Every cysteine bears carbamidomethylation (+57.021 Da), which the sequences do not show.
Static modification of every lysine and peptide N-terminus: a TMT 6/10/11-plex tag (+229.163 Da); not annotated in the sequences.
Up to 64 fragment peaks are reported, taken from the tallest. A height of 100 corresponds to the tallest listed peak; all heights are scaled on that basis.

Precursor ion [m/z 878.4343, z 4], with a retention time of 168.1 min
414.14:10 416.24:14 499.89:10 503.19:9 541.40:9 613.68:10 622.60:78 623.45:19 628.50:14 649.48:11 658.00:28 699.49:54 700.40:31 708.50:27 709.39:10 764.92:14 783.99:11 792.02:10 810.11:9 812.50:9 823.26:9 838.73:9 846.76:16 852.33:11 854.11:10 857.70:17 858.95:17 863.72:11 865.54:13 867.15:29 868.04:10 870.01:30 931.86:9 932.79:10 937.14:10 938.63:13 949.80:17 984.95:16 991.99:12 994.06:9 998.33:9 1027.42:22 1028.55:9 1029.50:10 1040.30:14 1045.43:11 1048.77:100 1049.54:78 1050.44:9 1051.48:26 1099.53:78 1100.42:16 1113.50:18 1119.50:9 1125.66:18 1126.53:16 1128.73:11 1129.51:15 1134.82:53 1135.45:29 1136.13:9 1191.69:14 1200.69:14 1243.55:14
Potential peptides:
#1 TPIGTPAMNMATPTPGHIM[Oxidation]SMTPEQLQAWR (favoured)
#2 TPIGTPAMNMATPTPGHIMSM[Oxidation]TPEQLQAWR (outside chance)
From protein: Splicing factor 3B subunit 1 (SF3B1, O75533)
Location: 358-387
Precursor neutral mass: 3509.708 Da
Fragment matches for the first candidate:
1027.42,y8
1048.77,y18++
1099.53,y19++
1134.82,y20++
541.40,b3
998.33,b8
1243.55,b10
414.14,y3-H2O
699.49,y18+++ or b5
1028.55,y8 13C

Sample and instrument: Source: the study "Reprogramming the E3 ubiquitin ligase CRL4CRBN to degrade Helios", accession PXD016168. Organism(s): Homo sapiens. The sample was digested using trypsin. Acquired on Orbitrap Fusion Lumos with CID. Fragment m/z values are accurate only to about 0.5.